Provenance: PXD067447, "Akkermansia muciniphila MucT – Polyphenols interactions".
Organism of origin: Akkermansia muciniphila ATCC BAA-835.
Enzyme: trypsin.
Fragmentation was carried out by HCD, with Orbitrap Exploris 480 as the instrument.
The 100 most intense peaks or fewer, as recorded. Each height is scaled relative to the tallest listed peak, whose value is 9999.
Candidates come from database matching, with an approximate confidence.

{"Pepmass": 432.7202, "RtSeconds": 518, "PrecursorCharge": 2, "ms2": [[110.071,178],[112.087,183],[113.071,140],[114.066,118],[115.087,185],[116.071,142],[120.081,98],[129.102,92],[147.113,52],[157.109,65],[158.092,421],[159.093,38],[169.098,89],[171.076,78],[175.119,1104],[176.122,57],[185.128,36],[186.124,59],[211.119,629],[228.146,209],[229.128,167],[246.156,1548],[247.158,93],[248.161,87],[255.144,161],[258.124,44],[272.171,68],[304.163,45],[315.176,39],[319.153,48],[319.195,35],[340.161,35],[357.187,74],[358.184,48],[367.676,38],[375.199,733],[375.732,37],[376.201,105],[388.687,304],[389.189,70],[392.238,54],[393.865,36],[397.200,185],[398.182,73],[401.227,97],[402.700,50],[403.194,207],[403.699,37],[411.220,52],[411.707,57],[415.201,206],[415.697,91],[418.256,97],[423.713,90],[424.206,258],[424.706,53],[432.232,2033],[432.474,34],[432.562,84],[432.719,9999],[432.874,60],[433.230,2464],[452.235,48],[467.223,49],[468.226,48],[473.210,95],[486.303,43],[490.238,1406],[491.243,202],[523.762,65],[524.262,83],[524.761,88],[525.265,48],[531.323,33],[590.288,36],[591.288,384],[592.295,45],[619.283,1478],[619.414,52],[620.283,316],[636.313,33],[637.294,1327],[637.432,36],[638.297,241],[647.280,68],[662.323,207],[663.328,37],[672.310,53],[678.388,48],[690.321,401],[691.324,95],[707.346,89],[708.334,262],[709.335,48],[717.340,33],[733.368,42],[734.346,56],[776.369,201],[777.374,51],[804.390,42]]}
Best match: ARFDEAR
Probability: 95%
Also possible: -
Molecular formula: C36H57N13O12; Calculated mass: 863.4250 Da; Precursor mass error: +1.0 ppm; Protein: Polyphosphate kinase (ppk, B2UQN5); Measured neutral mass: 863.426 Da
Ions assigned: y1 (175.119) | y2 (246.156) | y3 (375.199) | y5 (637.294) | y5++ (319.153) | y6++ (397.200) | b2 (228.146) | b4 (490.238) | b5 (619.283) | b6 (690.321) | y1-H2O (157.109) | y1-NH3 (158.092) | y2-NH3 (229.128) | y3-H2O (357.187) | y6-NH3 (776.369) | y6-NH3++ (388.687) | b2-NH3 (211.119) | b3-NH3 (358.184) | b4-NH3 (473.210) | b6-H2O (672.310) | a5 (591.288) | a6 (662.323) | parent-H2O++ (423.713) | parent-NH3++ (424.206) | parent++ (432.719) | immonium R-NH3 (112.087) | immonium F (120.081) | y1 13C (176.122) | y2 13C (247.158) | y3 13C (376.201) | y6-NH3++ 13C (389.189) | parent-NH3++ 13C (424.706) | b4 13C (491.243) | a5 13C (592.295) | b5 13C (620.283) | y5 13C (638.297) | a6 13C (663.328) | b6 13C (691.324) | y6-NH3 13C (777.374)